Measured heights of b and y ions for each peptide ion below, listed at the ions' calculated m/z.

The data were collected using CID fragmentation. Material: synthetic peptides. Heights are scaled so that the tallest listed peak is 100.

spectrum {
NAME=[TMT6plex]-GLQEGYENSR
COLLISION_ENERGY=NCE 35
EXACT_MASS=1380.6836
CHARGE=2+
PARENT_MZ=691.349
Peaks
peak(262.15, 3.3) "y2"
peak(287.19, 15.2) "b1"
peak(376.19, 100.0) "y3"
peak(400.28, 20.7) "b2"
peak(491.71, 3.3) "y8(2+)"
peak(505.24, 34.8) "y4"
peak(528.33, 44.6) "b3"
peak(548.26, 3.3) "y9(2+)"
peak(657.38, 69.6) "b4"
peak(668.30, 38.0) "y5"
peak(714.40, 23.9) "b5"
peak(725.32, 69.6) "y6"
peak(854.36, 14.1) "y7"
peak(877.46, 39.1) "b6"
peak(982.42, 14.1) "y8"
peak(1006.50, 71.7) "b7"
peak(1095.51, 10.9) "y9"
peak(1120.55, 15.2) "b8"
peak(1207.58, 33.7) "b9"
}

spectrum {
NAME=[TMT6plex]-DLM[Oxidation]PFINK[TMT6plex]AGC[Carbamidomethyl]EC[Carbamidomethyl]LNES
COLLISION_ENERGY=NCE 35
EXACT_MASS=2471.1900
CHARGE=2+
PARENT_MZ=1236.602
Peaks
peak(345.20, 9.2) "b1"
peak(458.28, 42.1) "b2"
peak(605.32, 46.0) "b3"
peak(622.25, 3.9) "y5"
peak(698.82, 1.3) "y10(2+)"
peak(702.37, 2.6) "b4"
peak(717.41, 5.3) "b8(2+)"
peak(751.29, 1.3) "y6"
peak(752.93, 11.8) "b9(2+)"
peak(781.44, 5.3) "b10(2+)"
peak(849.44, 19.7) "b5"
peak(861.46, 9.2) "b11(2+)"
peak(885.92, 3.9) "y13(2+)"
peak(911.32, 2.6) "y7"
peak(925.98, 39.5) "b12(2+)"
peak(934.45, 23.7) "y14(2+)"
peak(962.52, 30.3) "b6"
peak(968.34, 7.9) "y8"
peak(1006.00, 38.2) "b13(2+)"
peak(1007.97, 6.6) "y15(2+)"
peak(1039.38, 25.0) "y9"
peak(1062.54, 23.7) "b14(2+)"
peak(1064.51, 3.9) "y16(2+)"
peak(1076.56, 17.1) "b7"
peak(1119.56, 73.7) "b15(2+)"
peak(1184.08, 68.4) "b16(2+)"
peak(1396.64, 31.6) "y10"
peak(1433.82, 19.7) "b8"
peak(1504.86, 23.7) "b9"
peak(1510.68, 80.3) "y11"
peak(1561.88, 6.6) "b10"
peak(1623.77, 25.0) "y12"
peak(1721.91, 2.6) "b11"
peak(1770.84, 3.9) "y13"
peak(1850.95, 17.1) "b12"
peak(1867.89, 100.0) "y14"
}

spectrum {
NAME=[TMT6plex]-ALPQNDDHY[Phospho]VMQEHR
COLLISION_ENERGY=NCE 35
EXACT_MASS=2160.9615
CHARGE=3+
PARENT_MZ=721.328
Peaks
peak(301.21, 1.0) "b1"
peak(312.18, 3.0) "y2"
peak(414.29, 3.0) "b2"
peak(560.78, 4.0) "b8(2+)"
peak(569.28, 1.0) "y4"
peak(590.24, 6.0) "y8(2+)"
peak(639.40, 3.0) "b4"
peak(647.76, 2.0) "y9(2+)"
peak(682.30, 5.0) "b9(2+)"
peak(700.32, 100.0) "y5"
peak(705.27, 5.0) "y10(2+)"
peak(731.83, 3.0) "b10(2+)"
peak(753.45, 2.0) "b5"
peak(762.29, 2.0) "y11(2+)"
peak(797.35, 2.0) "b11(2+)"
peak(799.39, 4.0) "y6"
peak(861.38, 3.0) "b12(2+)"
peak(868.47, 5.0) "b6"
peak(874.85, 1.0) "y13(2+)"
peak(925.90, 3.0) "b13(2+)"
peak(983.50, 4.0) "b7"
peak(994.43, 4.0) "b14(2+)"
peak(1042.42, 2.0) "y7"
}

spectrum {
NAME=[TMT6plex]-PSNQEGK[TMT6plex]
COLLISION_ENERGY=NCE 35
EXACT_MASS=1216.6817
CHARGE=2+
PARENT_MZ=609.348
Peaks
peak(376.28, 18.6) "y1"
peak(414.26, 25.6) "b2"
peak(433.30, 100.0) "y2"
peak(446.24, 7.0) "y6(2+)"
peak(528.30, 34.9) "b3"
peak(562.34, 46.5) "y3"
peak(656.36, 25.6) "b4"
peak(690.40, 27.9) "y4"
peak(785.40, 93.0) "b5"
peak(804.44, 34.9) "y5"
peak(842.42, 9.3) "b6"
peak(891.47, 20.9) "y6"
}

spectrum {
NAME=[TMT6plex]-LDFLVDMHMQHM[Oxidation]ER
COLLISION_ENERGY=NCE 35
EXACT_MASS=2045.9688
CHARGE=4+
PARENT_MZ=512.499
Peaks
peak(175.12, 1.0) "y1"
peak(294.63, 1.0) "y4(2+)"
peak(304.16, 1.0) "y2"
peak(328.81, 2.0) "y7(3+)"
peak(358.66, 2.0) "y5(2+)"
peak(372.49, 9.0) "y8(3+)"
peak(410.83, 5.0) "y9(3+)"
peak(424.18, 3.0) "y6(2+)"
peak(443.85, 31.0) "y10(3+)"
peak(451.20, 3.0) "y3"
peak(458.28, 14.0) "b2"
peak(481.55, 7.0) "y11(3+)"
peak(492.71, 10.0) "y7(2+)"
peak(530.57, 2.0) "y12(3+)"
peak(532.93, 2.0) "b11(3+)"
peak(558.23, 20.0) "y8(2+)"
peak(581.95, 1.0) "b12(3+)"
peak(588.26, 4.0) "y4"
peak(600.82, 2.0) "b8(2+)"
peak(605.35, 47.0) "b3"
peak(615.74, 84.0) "y9(2+)"
peak(624.96, 2.0) "b13(3+)"
peak(665.28, 100.0) "y10(2+)"
peak(666.34, 27.0) "b9(2+)"
peak(716.31, 2.0) "y5"
peak(718.43, 36.0) "b4"
peak(721.82, 8.0) "y11(2+)"
peak(730.37, 2.0) "b10(2+)"
peak(817.50, 1.0) "b5"
peak(847.35, 2.0) "y6"
peak(932.53, 3.0) "b6"
}

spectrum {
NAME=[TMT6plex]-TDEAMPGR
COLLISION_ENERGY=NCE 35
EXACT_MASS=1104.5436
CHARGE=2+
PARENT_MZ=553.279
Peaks
peak(175.12, 10.0) "y1"
peak(230.62, 26.0) "y4(2+)"
peak(266.14, 1.0) "y5(2+)"
peak(329.19, 20.0) "y3"
peak(330.66, 6.0) "y6(2+)"
peak(331.22, 9.0) "b1"
peak(388.17, 1.0) "y7(2+)"
peak(446.24, 90.0) "b2"
peak(460.23, 8.0) "y4"
peak(531.27, 100.0) "y5"
peak(575.29, 37.0) "b3"
peak(646.32, 34.0) "b4"
peak(660.31, 78.0) "y6"
peak(775.34, 15.0) "y7"
peak(777.37, 83.0) "b5"
peak(874.42, 6.0) "b6"
peak(931.44, 23.0) "b7"
}

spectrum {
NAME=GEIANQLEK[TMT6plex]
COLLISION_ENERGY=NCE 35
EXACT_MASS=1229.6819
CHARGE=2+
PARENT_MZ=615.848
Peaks
peak(300.16, 9.0) "b3"
peak(371.19, 10.0) "b4"
peak(373.73, 3.0) "y4(2+)"
peak(376.28, 66.0) "y1"
peak(430.76, 10.0) "y5(2+)"
peak(466.27, 13.0) "y6(2+)"
peak(485.24, 10.0) "b5"
peak(505.32, 100.0) "y2"
peak(522.82, 39.0) "y7(2+)"
peak(587.34, 11.0) "y8(2+)"
peak(618.40, 3.0) "y3"
peak(726.38, 22.0) "b7"
peak(746.46, 18.0) "y4"
peak(855.42, 14.0) "b8"
peak(860.50, 31.0) "y5"
peak(931.54, 15.0) "y6"
peak(1044.63, 1.0) "y7"
}